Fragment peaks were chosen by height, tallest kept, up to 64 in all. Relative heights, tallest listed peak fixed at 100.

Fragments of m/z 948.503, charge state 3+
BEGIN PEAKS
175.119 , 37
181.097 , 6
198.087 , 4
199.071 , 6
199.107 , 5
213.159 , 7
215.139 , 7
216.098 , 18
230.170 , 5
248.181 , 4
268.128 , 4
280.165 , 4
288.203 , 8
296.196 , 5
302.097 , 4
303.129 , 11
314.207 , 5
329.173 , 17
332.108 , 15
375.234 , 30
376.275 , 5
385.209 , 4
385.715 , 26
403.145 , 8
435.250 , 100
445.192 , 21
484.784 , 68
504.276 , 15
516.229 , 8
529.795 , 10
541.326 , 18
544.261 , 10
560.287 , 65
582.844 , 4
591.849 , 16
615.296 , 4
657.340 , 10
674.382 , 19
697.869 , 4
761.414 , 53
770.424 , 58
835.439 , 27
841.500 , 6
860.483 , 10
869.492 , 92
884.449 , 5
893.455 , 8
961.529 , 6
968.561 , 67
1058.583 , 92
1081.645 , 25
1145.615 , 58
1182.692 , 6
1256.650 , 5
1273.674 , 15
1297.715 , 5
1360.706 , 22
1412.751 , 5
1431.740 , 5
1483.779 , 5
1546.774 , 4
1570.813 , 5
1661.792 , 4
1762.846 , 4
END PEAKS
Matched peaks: y1 = 175.119; int PT-18 = 181.097; int SQ-18 = 198.087; int PT = 199.107; int LV = 213.159; int LT = 215.139; int SQ = 216.098; tag ion = 230.170; y2 = 288.203; int VLT-18 = 296.196; int DDA = 302.097; int SQS = 303.129; int VLT = 314.207; int TDD = 332.108; y3 = 375.234; int SPTV = 385.209; int TDDA = 403.145; int LTDD = 445.192; y4 = 504.276; y10(2+) = 529.795; b4 = 560.287; b5 = 657.340; y6 = 674.382; y7 = 761.414; b6 = 770.424; a7 = 841.500; y8 = 860.483; b7 = 869.492; y9 = 961.529; b8 = 968.561; y10 = 1058.583; b9 = 1081.645; y11 = 1145.615; b10 = 1182.692; y12-17 = 1256.650; y12 = 1273.674; b11 = 1297.715; y13 = 1360.706; b12 = 1412.751; y14 = 1431.740; b13 = 1483.779; y15 = 1546.774; b14 = 1570.813; y16 = 1661.792; y17 = 1762.846
Best candidate: (+229.16)-ASGDPLVVLTDDASQSPTVSGLESIR
Match confidence: tentative
Lower-ranked matches: (+229.16)-ASGDPIVVLTDDASQSPTVSGLESIR - tentative
Observed mass: 2842.487 Da

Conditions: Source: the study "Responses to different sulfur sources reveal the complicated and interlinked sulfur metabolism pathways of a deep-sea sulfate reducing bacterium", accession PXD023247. Source organism: Oceanidesulfovibrio marinus. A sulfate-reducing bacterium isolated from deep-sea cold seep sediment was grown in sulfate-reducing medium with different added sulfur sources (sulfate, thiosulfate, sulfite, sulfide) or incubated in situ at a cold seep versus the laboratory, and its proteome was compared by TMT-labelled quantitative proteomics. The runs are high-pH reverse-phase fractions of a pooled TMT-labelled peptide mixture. Conditions of this sample: run type: fraction series; strain: CS1; material: cells. The proteins had been digested by trypsin. Instrument and fragmentation method: Q Exactive Plus, HCD.